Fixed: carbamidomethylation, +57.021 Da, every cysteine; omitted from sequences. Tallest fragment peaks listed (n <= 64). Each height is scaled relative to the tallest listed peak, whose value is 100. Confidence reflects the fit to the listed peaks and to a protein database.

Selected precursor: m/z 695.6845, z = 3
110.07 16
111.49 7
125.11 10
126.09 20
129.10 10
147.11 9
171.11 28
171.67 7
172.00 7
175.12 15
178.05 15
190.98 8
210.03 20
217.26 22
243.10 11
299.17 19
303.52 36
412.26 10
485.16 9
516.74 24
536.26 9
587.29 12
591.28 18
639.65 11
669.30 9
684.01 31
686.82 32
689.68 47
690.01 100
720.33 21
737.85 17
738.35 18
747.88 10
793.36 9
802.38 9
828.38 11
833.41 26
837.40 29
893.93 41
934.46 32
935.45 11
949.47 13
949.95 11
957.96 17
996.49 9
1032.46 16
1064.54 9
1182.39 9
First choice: [+42.0106]-KQLAQSSQTHTIESGNASR
Posterior probability: 85%
Modified residues: acetylation on the N-terminus
Formula: C84H141N29O33
Theoretical neutral mass: 2084.0247 Da
Share of listed intensity explained: 55%
Bond coverage: 10 of 18
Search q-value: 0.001
Source protein: PspA/IM30 family protein (KB449_21300, A0ABT6TL28)
Residues: 150-168
Neutral mass: 2084.032 Da
Residues whose order the peaks leave open: A4-Q5, S6-T9, S14-S18
Fragment matches: imm(H) 110.07 | b1 171.11 | y1 175.12 | b2 299.17 | b3 412.26 | y10++ 536.26 | y6 591.28 | p-H2O+++ 689.68 | p-NH3+++ 690.01 | y7 720.33 | y14++ 737.85 | y14++ isotope 738.35 | b13++ 747.88 | y15-NH3++ 793.36 | y16-H2O++ 828.38 | y8 833.41 | y16++ 837.40 | y17++ 893.93 | y9 934.46 | y18++ 957.96

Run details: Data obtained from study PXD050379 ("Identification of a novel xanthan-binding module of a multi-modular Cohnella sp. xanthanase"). The sample is from Cohnella sp. A xanthan-degrading Cohnella sp. isolate from spoiled food thickener was grown on LB, glucose mineral medium or xanthan mineral medium. Culture supernatant secretomes (three biological replicates per medium) were compared by label-free proteomics to find xanthan-induced enzymes, leading to the xanthanase CspXan9 and its novel CBM66 xanthan-binding module. Recorded for this sample: strain: 56 VKM B-36720; genome: JAZDQE000000000; material: culture supernatant (secretome); extract: in-gel tryptic digest. Protease for the digest: trypsin. Peptides were fragmented with HCD and the spectra were recorded on Q Exactive HF.